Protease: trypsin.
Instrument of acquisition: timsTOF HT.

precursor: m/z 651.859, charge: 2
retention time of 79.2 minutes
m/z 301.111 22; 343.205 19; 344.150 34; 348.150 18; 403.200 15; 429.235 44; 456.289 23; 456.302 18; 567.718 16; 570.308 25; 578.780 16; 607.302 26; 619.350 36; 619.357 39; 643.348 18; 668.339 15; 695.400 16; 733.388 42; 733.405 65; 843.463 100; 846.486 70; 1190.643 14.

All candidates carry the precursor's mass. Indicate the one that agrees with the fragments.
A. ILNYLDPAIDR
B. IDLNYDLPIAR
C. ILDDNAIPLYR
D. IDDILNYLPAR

(D)
b and y ions matched in the spectrum: 0 for A, 1 for B, 1 for C and 7 for D.

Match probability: 99%
What each peak is:
m/z 846.486: y7
m/z 733.405: y6
m/z 619.357: y5
m/z 344.150: b3
m/z 570.308: b5
m/z 456.289: y4
m/z 343.205: y3
m/z 643.348: precursor-NH3++